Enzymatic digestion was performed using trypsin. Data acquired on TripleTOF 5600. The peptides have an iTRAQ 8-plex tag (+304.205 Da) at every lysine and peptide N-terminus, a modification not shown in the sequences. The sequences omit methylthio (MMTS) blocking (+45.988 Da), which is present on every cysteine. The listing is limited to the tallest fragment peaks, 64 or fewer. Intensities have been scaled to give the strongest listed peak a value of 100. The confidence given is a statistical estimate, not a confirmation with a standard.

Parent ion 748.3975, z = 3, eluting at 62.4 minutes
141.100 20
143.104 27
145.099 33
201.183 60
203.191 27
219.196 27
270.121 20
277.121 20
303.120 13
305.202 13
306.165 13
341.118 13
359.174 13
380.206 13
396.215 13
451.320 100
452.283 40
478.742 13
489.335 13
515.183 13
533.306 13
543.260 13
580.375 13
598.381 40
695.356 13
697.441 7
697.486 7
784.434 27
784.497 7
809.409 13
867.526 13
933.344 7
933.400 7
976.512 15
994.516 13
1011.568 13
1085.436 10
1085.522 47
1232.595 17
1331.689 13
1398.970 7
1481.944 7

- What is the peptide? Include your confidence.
  FQDNFEFVQWFK 0.99

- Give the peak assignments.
  451.320 y1, 1085.522 b6, 452.283 b1, 598.381 y2, 1232.595 b7, 580.375 y2-H2O, 809.409 b4

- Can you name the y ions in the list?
  y1 and y2.

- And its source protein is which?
  Microtubule-associated protein RP/EB family member 1 (MAPRE1, Q15691), residues 101 to 112.